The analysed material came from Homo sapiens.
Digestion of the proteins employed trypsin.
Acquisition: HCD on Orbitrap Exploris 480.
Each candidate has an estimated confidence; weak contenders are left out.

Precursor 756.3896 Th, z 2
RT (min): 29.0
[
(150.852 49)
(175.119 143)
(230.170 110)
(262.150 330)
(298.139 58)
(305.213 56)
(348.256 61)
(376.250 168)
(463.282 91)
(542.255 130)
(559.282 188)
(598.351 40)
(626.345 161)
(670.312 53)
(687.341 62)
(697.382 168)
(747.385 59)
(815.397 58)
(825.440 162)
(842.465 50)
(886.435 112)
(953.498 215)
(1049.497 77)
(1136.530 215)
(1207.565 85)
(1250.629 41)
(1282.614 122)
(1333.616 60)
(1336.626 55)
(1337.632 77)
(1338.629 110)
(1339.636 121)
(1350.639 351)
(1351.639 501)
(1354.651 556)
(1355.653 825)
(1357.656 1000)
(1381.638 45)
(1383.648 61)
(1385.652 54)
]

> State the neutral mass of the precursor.
Evaluating 2 × (m/z − 1.00728) gives 1510.765 Da.

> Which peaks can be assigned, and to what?
175.12 [y1 +R], 262.15 [y2 +S], 559.28 [y5 +PAE], 687.34 [y6 +Q], 815.40 [y7 +Q], 886.44 [y8 +A], 1049.50 [y9 +Y], 1136.53 [y10 +S], 376.25 [b1 +[TMTpro]-A], 463.28 [b2 +S], 626.35 [b3 +Y], 697.38 [b4 +A], 825.44 [b5 +Q], 953.50 [b6 +Q], 1250.63 [b9 +PAE], 542.26 [y5-17], 670.31 [y6-17], 348.26 [a1], 598.35 [a3], 747.39 [precursor-18^2], 298.14 [int. PAE], 305.21 [cleaved tag]

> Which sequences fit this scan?
[TMTpro]-ASYAQQPAESR - very strong, 99%

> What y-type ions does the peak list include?
y1, y2, y5, y6, y7, y8, y9 and y10.

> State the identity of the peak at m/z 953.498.
The ion observed at m/z 953.498 is b6. It represents the first 6 residues (ASYAQQ), charge 1+.

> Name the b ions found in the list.
b1, b2, b3, b4, b5, b6 and b9.

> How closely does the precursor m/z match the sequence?
Theoretical m/z 756.3923; mass error -3.6 ppm.